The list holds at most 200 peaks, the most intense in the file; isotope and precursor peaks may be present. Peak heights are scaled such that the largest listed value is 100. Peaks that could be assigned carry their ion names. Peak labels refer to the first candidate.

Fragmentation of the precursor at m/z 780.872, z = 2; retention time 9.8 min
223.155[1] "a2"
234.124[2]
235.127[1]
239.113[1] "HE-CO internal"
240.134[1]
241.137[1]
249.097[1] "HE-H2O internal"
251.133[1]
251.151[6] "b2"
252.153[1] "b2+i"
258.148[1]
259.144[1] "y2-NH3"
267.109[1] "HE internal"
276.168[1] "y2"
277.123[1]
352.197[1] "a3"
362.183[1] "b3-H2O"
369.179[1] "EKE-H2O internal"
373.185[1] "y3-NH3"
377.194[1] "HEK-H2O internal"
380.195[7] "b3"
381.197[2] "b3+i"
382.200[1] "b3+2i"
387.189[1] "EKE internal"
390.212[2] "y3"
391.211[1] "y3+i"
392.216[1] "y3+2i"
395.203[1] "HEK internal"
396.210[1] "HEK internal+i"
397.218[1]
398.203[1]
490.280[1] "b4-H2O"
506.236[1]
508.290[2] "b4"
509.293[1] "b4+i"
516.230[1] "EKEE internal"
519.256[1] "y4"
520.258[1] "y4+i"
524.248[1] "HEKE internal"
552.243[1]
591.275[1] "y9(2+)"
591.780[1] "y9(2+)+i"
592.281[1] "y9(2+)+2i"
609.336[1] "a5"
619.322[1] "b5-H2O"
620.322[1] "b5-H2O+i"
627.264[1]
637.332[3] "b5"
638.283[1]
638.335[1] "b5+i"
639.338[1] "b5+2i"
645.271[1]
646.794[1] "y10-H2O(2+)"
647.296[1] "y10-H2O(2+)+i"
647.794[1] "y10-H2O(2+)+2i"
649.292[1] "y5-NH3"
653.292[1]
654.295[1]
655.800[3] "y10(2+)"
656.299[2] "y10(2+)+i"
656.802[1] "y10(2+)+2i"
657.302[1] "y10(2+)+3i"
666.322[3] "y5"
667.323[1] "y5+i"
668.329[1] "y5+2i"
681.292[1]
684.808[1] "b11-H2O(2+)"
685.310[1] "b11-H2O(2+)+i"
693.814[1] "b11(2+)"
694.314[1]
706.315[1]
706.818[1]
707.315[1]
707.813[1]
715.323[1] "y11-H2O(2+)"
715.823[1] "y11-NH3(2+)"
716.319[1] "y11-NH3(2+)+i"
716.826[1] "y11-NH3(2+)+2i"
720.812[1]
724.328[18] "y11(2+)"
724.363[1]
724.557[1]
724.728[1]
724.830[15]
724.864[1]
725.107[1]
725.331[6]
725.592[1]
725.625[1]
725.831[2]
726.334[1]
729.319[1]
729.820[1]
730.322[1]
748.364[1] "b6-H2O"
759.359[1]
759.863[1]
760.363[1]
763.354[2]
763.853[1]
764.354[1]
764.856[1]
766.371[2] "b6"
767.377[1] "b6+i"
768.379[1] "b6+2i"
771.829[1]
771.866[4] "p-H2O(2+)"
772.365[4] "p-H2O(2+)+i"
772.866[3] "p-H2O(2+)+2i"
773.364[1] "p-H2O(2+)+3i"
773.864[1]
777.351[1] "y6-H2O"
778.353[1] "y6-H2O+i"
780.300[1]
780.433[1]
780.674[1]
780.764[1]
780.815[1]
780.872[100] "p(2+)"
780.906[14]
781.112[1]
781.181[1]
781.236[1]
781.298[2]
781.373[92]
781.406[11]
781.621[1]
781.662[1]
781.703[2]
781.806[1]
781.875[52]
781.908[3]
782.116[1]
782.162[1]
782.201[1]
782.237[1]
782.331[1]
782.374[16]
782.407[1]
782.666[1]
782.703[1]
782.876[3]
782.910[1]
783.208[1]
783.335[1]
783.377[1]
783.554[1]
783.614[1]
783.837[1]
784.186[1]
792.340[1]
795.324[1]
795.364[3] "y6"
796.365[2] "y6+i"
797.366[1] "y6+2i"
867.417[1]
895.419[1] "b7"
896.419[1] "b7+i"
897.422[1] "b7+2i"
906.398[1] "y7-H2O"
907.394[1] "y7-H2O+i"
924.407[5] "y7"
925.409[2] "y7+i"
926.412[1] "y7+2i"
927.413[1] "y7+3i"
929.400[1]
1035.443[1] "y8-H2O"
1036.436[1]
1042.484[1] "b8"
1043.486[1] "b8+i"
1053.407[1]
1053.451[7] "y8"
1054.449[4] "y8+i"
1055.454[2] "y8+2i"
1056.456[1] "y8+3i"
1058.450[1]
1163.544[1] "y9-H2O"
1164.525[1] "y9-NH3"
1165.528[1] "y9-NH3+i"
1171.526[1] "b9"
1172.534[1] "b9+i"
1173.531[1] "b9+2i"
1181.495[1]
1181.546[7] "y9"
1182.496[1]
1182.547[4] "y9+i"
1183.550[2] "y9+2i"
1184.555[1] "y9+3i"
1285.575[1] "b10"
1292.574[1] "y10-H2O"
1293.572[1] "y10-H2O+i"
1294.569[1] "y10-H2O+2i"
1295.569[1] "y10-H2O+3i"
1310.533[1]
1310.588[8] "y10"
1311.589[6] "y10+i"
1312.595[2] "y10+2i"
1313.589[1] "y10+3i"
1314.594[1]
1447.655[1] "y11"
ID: IHEKEEEFENTR (high)
Monoisotopic mass: 1559.7216 Da
Intensity explained: 50%
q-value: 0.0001

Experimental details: The specimen is from Adineta vaga. The digest was prepared with trypsin. The peptides were measured on timsTOF Pro.